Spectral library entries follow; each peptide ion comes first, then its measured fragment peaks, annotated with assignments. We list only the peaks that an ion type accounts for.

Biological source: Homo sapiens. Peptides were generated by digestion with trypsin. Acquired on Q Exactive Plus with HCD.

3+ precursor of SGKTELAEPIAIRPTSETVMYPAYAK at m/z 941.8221
549.302 (100) <y5>
1004.528 (68) <y18++>
1104.567 (65) <y20++>
616.331 (65) <b6>
273.155 (58) <b3>
503.246 (57) <b5>
374.203 (57) <b4>
218.149 (46) <y2>
1276.161 (45) <y23++>
816.411 (37) <b8>
1161.113 (36) <y21++>
332.161 (30) <int(TVM)>
381.213 (29) <y3>
687.367 (27) <b7>
1069.060 (26) <y19++>
1225.623 (23) <y22++>
798.400 (22) <b8-H2O>
485.235 (21) <b5-H2O>
403.198 (19) <int(PAYA)>
712.364 (18) <y6>
936.144 (15) <precursor-NH3+++>
598.313 (14) <b6-H2O>
356.192 (14) <b4-H2O>
588.331 (14) <a6>
669.360 (13) <b7-H2O>
843.404 (8) <y7>
344.181 (7) <b7++>
415.220 (6) <int(TELA)>
1026.531 (6) <b10>
1222.128 (6) <b23++>
899.466 (5) <y16++>
231.097 (5) <int(TE)>
475.253 (5) <a5>
452.251 (5) <y4>
200.139 (4) <y2-H2O>
Posterior probability: 0.99

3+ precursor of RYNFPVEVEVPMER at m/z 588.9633
532.254 (100) <y4>
581.282 (65) <b4>
906.446 (53) <b7>
760.365 (36) <y6>
631.323 (33) <y5>
777.402 (27) <b6>
175.119 (21) <y1>
229.118 (21) <int(VE)>
1134.560 (20) <b9>
201.123 (19) <int(VE-CO)>
988.475 (19) <y8>
859.434 (19) <y7>
434.214 (18) <b3>
553.288 (11) <a4>
749.409 (10) <a6>
326.171 (10) <int(PVE)>
515.227 (10) <y4-NH3>
1005.510 (9) <b8>
266.630 (9) <y4++>
339.669 (9) <b5++>
136.076 (8) <imm(Y)>
169.133 (8) <int(PV-CO)>
197.128 (7) <int(PV)>
211.107 (6) <int(VE-H2O)>
304.161 (4) <y2>
970.472 (4) <y8-H2O>
1087.543 (4) <y9>
201.106 (4) <int(PM-CO)>
453.726 (4) <b7++>
742.348 (4) <y6-H2O>
1106.562 (4) <a9>
229.099 (3) <int(PM)>
291.144 (1) <b4++>
1233.619 (1) <b10>
514.247 (1) <y4-H2O>
Posterior probability: 0.99